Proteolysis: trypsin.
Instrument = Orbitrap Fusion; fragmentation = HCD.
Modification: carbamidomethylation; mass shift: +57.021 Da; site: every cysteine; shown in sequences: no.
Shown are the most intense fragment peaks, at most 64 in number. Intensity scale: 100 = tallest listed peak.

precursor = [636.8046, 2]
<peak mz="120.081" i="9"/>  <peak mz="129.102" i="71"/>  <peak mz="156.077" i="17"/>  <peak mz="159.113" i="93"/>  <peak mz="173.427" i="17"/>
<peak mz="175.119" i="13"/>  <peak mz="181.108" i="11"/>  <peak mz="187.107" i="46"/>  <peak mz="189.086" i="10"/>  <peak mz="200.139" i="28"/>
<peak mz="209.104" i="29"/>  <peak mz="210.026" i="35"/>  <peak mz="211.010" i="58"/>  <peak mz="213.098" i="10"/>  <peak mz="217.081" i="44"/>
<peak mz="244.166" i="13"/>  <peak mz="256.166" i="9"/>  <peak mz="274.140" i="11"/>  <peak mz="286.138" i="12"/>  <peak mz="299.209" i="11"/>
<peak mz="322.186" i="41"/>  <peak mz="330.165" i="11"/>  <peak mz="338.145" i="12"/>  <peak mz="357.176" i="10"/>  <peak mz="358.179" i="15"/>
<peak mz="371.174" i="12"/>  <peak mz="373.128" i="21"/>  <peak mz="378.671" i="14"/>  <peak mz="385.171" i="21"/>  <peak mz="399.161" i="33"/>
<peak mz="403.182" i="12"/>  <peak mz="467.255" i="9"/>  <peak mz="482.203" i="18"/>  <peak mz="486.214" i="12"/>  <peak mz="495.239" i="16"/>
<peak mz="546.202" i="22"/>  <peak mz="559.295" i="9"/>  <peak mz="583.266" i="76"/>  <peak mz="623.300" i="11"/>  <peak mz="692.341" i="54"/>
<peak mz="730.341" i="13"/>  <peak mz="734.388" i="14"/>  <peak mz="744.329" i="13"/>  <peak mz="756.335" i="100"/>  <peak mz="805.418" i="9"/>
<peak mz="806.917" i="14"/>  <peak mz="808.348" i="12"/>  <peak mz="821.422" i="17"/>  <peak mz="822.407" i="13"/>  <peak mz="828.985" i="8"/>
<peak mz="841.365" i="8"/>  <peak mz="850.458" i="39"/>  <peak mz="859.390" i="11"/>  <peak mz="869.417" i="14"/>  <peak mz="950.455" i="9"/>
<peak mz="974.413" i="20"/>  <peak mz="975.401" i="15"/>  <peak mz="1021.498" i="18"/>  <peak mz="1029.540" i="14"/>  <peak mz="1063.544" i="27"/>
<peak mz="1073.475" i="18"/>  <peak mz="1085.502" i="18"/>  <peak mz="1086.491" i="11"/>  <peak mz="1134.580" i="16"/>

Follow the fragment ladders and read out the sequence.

Neutral mass 1271.595 Da (precursor m/z 636.8046, 2+).

With water plus a proton (19.018) as the starting point, the y ladder from the C-terminus reads:
y1 156.077: +137.059 = H
y2 213.098: +57.021 = G
y3 373.128: +160.030 = C(+57.02)
y4 486.214: +113.086 = L/I
y5 583.266: +97.052 = P
y6 730.341: +147.075 = F
y7 859.390: +129.049 = E
y8 974.413: +115.023 = D
y9 1073.475: +99.062 = V
Going from the last y ion to the whole peptide (MH+): 199.13 = a gap that may be A + K (this step gives no order)

b series, read from the N-terminus, starting from a proton (1.007):
b2 200.139: +199.132 = a gap that may be A + K (this step gives no order)
b3 299.209: +99.070 = V

Together the steps give [gap 199.132]VDEFPLCGH, with each open stretch written as its mass. I and L are not distinguished.

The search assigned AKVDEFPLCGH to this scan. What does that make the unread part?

AK weighs 199.132, for the gap of 199.132.
Calculated mass 1271.597 Da; observed 1271.595 Da.

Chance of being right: 99%
Ion assignments: Imm-F 120.081, y1 156.077, b2 200.139, y2 213.098, b3 299.209, y3 373.128, y4 486.214, y5 583.266, y6 730.341, y7-H2O 841.365, y7 859.390, y8 974.413, y9 1073.475